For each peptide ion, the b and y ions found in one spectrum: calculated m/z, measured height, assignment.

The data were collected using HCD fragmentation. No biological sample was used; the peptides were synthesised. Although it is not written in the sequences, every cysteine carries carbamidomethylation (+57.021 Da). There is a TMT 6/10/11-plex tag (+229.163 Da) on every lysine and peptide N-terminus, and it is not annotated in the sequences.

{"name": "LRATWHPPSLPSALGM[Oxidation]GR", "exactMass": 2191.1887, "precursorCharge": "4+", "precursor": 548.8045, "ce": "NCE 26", "masses": [175.119, 275.144, 310.663, 402.705, 425.910, 436.197, 463.605, 495.956, 497.793, 524.966, 546.319, 586.340, 594.846, 599.816, 620.318, 638.362, 694.904, 707.350, 786.946, 804.403, 822.465, 994.578], "heights": [4, 6, 3, 100, 21, 35, 37, 4, 44, 14, 10, 7, 25, 20, 16, 16, 99, 19, 7, 26, 16, 6], "ion": ["y1+", "y5++", "y6++", "y8++", "b9+++", "y4+", "b10+++", "b11+++", "b6++", "b12+++", "b7++", "b14+++", "b8++", "y12++", "y6+", "b9++", "b10++", "y7+", "b12++", "y8+", "b13++", "b6+"]}

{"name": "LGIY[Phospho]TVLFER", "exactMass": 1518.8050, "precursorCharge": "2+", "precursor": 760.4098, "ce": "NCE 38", "masses": [175.119, 304.162, 343.254, 400.276, 451.230, 513.360, 564.314, 663.382, 756.389, 764.430, 857.437, 956.506, 1007.460, 1069.590, 1120.544, 1177.565, 1216.658, 1345.701], "heights": [100, 19, 65, 33, 30, 24, 17, 7, 12, 6, 21, 30, 8, 19, 6, 33, 4, 12], "ion": ["y1+", "y2+", "b1+", "b2+", "y3+", "b3+", "y4+", "y5+", "b4+", "y6+", "b5+", "b6+", "y7+", "b7+", "y8+", "y9+", "b8+", "b9+"]}

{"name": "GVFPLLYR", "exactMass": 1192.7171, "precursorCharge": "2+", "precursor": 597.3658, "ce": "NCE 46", "masses": [175.119, 287.192, 338.182, 386.260, 451.266, 533.328, 564.350, 630.381, 661.403, 743.465, 808.472, 856.549, 907.540], "heights": [45, 24, 7, 47, 4, 100, 2, 11, 11, 20, 4, 2, 1], "ion": ["y1+", "b1+", "y2+", "b2+", "y3+", "b3+", "y4+", "b4+", "y5+", "b5+", "y6+", "b6+", "y7+"]}